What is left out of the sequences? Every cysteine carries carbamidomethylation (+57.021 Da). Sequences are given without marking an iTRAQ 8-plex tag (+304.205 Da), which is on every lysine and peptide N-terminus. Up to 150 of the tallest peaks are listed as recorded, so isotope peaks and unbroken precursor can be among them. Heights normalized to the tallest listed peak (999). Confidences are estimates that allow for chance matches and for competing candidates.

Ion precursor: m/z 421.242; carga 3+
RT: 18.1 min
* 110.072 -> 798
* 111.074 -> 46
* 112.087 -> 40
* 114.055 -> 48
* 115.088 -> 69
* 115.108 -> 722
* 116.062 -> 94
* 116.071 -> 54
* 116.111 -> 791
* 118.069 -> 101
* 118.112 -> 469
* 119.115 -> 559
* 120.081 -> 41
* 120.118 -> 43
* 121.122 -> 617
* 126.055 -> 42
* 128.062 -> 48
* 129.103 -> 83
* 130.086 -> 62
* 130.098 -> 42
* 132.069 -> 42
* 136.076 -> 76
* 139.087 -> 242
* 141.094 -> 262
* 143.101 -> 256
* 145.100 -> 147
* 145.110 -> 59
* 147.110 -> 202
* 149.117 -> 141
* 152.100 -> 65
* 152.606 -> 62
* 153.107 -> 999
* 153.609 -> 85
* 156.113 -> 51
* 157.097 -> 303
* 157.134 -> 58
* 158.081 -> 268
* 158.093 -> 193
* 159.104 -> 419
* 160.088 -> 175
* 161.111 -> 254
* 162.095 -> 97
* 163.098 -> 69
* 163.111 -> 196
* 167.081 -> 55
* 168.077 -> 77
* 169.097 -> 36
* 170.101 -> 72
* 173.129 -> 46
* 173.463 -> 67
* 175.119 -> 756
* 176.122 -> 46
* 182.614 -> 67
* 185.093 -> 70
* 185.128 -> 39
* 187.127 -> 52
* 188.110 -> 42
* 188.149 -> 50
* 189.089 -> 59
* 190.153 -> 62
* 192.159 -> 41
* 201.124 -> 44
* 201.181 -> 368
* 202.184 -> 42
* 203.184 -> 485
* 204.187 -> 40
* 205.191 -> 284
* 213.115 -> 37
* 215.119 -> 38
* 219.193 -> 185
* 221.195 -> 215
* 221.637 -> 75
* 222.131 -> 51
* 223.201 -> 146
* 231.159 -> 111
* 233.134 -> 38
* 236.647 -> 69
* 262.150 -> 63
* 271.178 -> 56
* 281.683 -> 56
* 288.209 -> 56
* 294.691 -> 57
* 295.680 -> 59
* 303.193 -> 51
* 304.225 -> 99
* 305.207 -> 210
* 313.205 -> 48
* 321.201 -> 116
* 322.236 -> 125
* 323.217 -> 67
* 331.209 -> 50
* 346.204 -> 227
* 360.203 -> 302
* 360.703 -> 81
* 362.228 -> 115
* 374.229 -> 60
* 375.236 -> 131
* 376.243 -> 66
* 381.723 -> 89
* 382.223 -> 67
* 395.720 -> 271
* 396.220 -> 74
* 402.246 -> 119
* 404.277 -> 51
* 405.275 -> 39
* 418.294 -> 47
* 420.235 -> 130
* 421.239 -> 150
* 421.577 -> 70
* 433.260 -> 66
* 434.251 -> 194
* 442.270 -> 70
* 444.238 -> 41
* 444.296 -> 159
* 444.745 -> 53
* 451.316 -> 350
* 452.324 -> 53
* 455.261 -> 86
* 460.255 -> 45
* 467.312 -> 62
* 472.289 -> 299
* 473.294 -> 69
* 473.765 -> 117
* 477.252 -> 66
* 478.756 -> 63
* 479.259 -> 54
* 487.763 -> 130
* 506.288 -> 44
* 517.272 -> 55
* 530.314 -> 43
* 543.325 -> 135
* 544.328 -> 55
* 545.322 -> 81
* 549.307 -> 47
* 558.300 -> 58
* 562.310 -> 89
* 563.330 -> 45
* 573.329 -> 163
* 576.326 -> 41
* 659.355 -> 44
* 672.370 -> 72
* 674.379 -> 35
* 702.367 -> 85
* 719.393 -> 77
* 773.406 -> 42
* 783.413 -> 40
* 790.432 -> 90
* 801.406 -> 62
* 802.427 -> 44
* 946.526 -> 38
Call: REEAPSLR
Certainty: 0.99
Formula: C46[13C]7H92N17[15N]O17
Explained intensity: 35%
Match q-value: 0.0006
Order not shown by the fragments: none
Peaks accounted for: 116.111: reporter ion | 175.119: y1 | 115.108: reporter ion | 121.122: reporter ion | 119.115: reporter ion | 118.112: reporter ion | 360.203: b3^2 | 472.289: y4 | 395.720: b4^2 | 158.093: y1-NH3 | 573.329: b2-NH3 | 543.325: y5 | 375.236: y3 | 487.763: b6^2 | 231.159: b1^2 | 790.432: b4 | 455.261: y4-NH3 | 702.367: b3-NH3 | 360.703: b3^2+i | 719.393: b3 | 396.220: b4^2+i | 672.370: y6 | 236.647: y4^2 | 473.294: y4+i | 376.243: y3+i | 478.756: b6-H2O^2 | 801.406: y7 | 295.680: b2^2 | 271.178: y2-NH3 | 544.328: y5+i | 479.259: b6-H2O^2+i | 176.122: y1+i | 120.118: reporter ion | 773.406: b4-NH3 | 783.413: y7-H2O | 112.087: imm. R-NH3

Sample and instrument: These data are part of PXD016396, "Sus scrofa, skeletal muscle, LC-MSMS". The sample is from Sus scrofa domesticus. Weaned piglets were fed a control diet (1.31% lysine), a lysine-deficient diet (0.83%), or a lysine-deficient diet followed by rescue with the control level, to test whether satellite cells and the mTORC1 pathway mediate lysine-driven muscle growth. Longissimus dorsi muscle from day 28 was analysed by 8-plex iTRAQ proteomics, with the three diet groups multiplexed in each run. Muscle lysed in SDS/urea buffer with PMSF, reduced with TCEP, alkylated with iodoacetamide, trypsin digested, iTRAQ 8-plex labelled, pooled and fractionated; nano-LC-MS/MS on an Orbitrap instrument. Sample details: run type: fraction series; strain: Duroc x Landrace x Large White crossbred; material: longissimus dorsi skeletal muscle; multiplexed diets: control (1.31% lysine), lysine deficiency (0.83% lysine), lysine rescue, pooled reference; fraction: 8. The proteins had been digested by trypsin. How were the spectra acquired? On Orbitrap Fusion, using HCD.